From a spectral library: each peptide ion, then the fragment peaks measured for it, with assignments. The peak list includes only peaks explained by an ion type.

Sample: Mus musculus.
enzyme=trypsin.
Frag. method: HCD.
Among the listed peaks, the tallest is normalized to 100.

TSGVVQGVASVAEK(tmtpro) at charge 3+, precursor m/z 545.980
    141.0658 3 (internal AS-H2O)
    143.1176 4 (internal VA-CO)
    157.0970 3 (internal GV)
    159.0764 2 (internal AS)
    159.1127 8 (internal SV-CO)
    161.0919 11 (a2)
    171.0763 2 (b2-H2O)
    171.1125 4 (internal VA)
    173.0920 13 (internal AE-CO)
    187.1076 5 (internal SV)
    189.0869 10 (b2)
    201.0869 13 (internal AE)
    226.1632 3 (y1^2+)
    228.0977 8 (b3-H2O)
    228.1341 8 (internal VQ)
    240.1341 7 (internal VAS-H2O)
    244.1291 2 (internal SGV)
    246.1084 8 (b3)
    258.1447 4 (internal VAS)
    281.6802 13 (y2-H2O^2+)
    285.1558 6 (internal VQG)
    305.2140 7 (cleaved tag)
    315.1660 5 (internal GVAS)
    317.1819 11 (a4)
    326.2042 4 (y3^2+)
    327.1661 3 (b4-H2O)
    343.1969 2 (internal SGVV)
    345.1767 10 (b4)
    356.1924 3 (internal QGVA)
    384.2238 2 (internal GVVQ)
    416.2490 2 (a5)
    426.2357 4 (b5-H2O)
    444.2451 9 (b5)
    451.3200 96 (y1)
    554.2928 4 (b6-H2O)
    562.3526 13 (y2-H2O)
    572.3036 6 (b6)
    580.3627 76 (y2)
    611.3138 6 (b7-H2O)
    629.3249 15 (b7)
    633.3903 5 (y3-H2O)
    651.3997 100 (y3)
    700.3981 3 (a8)
    710.3845 5 (b8-H2O)
    711.3690 3 (b8-NH3)
    728.3935 14 (b8)
    750.4685 7 (y4)
    781.4210 3 (b9-H2O)
    799.4293 8 (b9)
    837.5006 9 (y5)
    868.4511 27 (b10-H2O)
    886.4620 11 (b10)
    908.5372 7 (y6)
    967.5203 4 (b11-H2O)
Posterior probability: 0.99

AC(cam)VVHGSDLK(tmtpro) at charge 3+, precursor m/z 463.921
    195.0876 10 (internal HG)
    204.0800 15 (a2)
    209.1396 3 (internal VH-CO)
    226.1636 2 (y1^2+)
    232.0749 33 (b2)
    232.1113 9 (internal C(cam)V-CO)
    237.1345 12 (internal VH)
    242.0770 2 (internal GSD-H2O)
    260.0886 2 (internal GSD)
    260.1062 6 (internal C(cam)V)
    282.1198 2 (internal HGS)
    282.7057 3 (y2^2+)
    294.1560 3 (internal VHG)
    305.2139 7 (cleaved tag)
    331.1434 7 (b3)
    336.2030 15 (internal VVH)
    359.1745 2 (internal C(cam)VV)
    381.1891 1 (internal VHGS)
    393.2243 2 (internal VVHG)
    397.1465 19 (internal HGSD)
    413.6791 5 (b8^2+)
    430.2118 2 (b4)
    451.3200 100 (y1)
    471.7707 11 (y6-H2O^2+)
    480.7757 58 (y6^2+)
    521.3052 3 (y7-H2O^2+)
    530.3099 14 (y7^2+)
    539.2753 3 (a5)
    564.4045 23 (y2)
    567.2711 5 (b5)
    570.8389 4 (y8-H2O^2+)
    579.8440 29 (y8^2+)
    624.2922 2 (b6)
    650.8536 3 (y9-H2O^2+)
    651.3480 3 (y9-NH3^2+)
    659.8593 21 (y9^2+)
    679.4317 11 (y3)
    711.3242 2 (b7)
    748.4529 1 (y4-H2O)
    766.4633 13 (y4)
    805.4758 5 (y5-H2O)
    808.3403 3 (b8-H2O)
    823.4847 49 (y5)
    826.3506 39 (b8)
    960.5436 8 (y6)
    1059.6100 1 (y7)
Posterior probability: 0.99

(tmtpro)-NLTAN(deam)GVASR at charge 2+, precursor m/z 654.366
    158.0924 6 (y1-NH3)
    175.1189 18 (y1)
    245.1246 7 (y2-NH3)
    262.1511 2 (y2)
    305.2144 9 (cleaved tag)
    316.1616 8 (y3-NH3)
    333.1882 3 (y3)
    419.2578 11 (b1)
    471.2668 3 (y5-H2O)
    489.2781 100 (y5)
    532.3419 7 (b2)
    604.3010 3 (y6)
    633.3891 8 (b3)
    645.3595 15 (prec-H2O^2+)
    645.8521 11 (prec-NH3^2+)
    675.3405 5 (y7)
    704.4205 5 (b4)
    776.3892 10 (y8)
    819.4531 55 (b5)
    876.4799 16 (b6)
    889.4761 7 (y9)
    947.5464 3 (a7)
    975.5427 10 (b7)
    1046.5784 6 (b8)
    1133.6146 4 (b9)
Posterior probability: 0.99